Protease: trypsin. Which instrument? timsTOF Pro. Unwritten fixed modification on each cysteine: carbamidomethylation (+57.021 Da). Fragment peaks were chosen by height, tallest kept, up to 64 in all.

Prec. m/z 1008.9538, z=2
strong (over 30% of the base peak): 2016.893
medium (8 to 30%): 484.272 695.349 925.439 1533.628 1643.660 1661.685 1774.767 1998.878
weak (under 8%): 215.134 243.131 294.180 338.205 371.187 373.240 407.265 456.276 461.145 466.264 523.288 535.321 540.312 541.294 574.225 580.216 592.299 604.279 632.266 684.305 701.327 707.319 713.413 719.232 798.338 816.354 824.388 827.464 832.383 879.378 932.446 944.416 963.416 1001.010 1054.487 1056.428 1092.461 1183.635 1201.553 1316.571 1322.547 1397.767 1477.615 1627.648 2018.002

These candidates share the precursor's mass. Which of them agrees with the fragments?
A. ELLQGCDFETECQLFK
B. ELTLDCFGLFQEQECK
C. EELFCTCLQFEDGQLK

Option A. Matched b and y fragment ions: 21 for A, 4 for B and 1 for C.

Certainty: 99%
Peak assignments: 294.180 y2 +FK; 407.265 y3 +L; 535.321 y4 +Q; 695.349 y5 +C; 824.388 y6 +E; 925.439 y7 +T; 1054.487 y8 +E; 1201.553 y9 +F; 1316.571 y10 +D; 1533.628 y12 +GC; 1661.685 y13 +Q; 1774.767 y14 +L; 944.416 y15++ +L; 243.131 b2 +EL; 484.272 b4 +LQ; 541.294 b5 +G; 701.327 b6 +C; 816.354 b7 +D; 963.416 b8 +F; 1092.461 b9 +E; 1322.547 b11 +TE; 1643.660 y13-H2O; 879.378 y14-NH3++; 338.205 b3-H2O; 466.264 b4-H2O; 523.288 b5-H2O; 684.305 b6-NH3; 798.338 b7-H2O; 215.134 a2; 456.276 a4; 2016.893 prec; 461.145 int QGCD